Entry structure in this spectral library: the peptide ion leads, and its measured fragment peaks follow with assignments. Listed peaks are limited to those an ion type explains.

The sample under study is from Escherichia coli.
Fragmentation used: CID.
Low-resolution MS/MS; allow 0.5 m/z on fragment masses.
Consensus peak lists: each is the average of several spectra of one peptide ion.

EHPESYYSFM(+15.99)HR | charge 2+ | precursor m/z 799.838
249.10 10 b2-H2O
267.20 5 b2
459.30 5 y3
475.20 6 b4-H2O
553.90 7 y8^2+
606.40 10 y4
657.90 23 y10-H2O^2+
666.90 100 y10^2+
693.30 22 y5
725.40 8 b6-H2O
726.60 11 y11-H2O^2+
735.50 11 y11^2+
856.40 27 y6
857.50 12 y6 isotope
888.40 8 b7-H2O
1019.50 13 y7
1020.50 6 y7 isotope
1106.40 19 y8
1107.50 11 y8 isotope
1314.50 5 y10-H2O
1332.50 68 y10
1333.50 44 y10 isotope
Probability: 99%

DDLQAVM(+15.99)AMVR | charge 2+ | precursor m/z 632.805
274.30 17 y2
405.30 9 y3
454.30 9 b4-H2O
461.30 14 y8^2+
472.20 11 b4
476.30 28 y4
477.30 7 y4 isotope
517.80 26 y9^2+
543.30 34 b5
544.30 4 b5 isotope
722.30 77 y6
723.40 16 y6 isotope
789.30 25 b7
790.40 6 b7 isotope
793.30 100 y7
794.20 32 y7 isotope
921.50 30 y8
922.50 18 y8 isotope
991.30 26 b9
1090.40 17 b10
1091.30 14 b10 isotope
Probability: 99%

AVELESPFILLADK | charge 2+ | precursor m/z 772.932
413.10 10 b4
446.30 19 y4
542.30 28 b5
559.30 20 y5
611.30 10 b6-H2O
629.30 26 b6
687.80 21 y12^2+
737.30 14 y13^2+
916.50 69 y8
917.50 26 y8 isotope
986.30 15 b9
1003.50 100 y9
1004.50 49 y9 isotope
1099.40 16 b10
1100.50 9 b10 isotope
1132.50 53 y10
1133.50 26 y10 isotope
1212.60 23 b11
1213.50 13 b11 isotope
1245.60 27 y11
1246.60 15 y11 isotope
Probability: 99%

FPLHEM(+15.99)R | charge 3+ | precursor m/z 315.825
217.20 3 a2
245.10 2 b2
248.30 3 b4^2+
267.00 10 y6^3+
294.70 28 y4^2+
351.30 26 y5^2+
390.80 5 y6-H2O^2+
399.80 100 y6^2+
451.20 3 y3
588.20 2 y4
Probability: 99%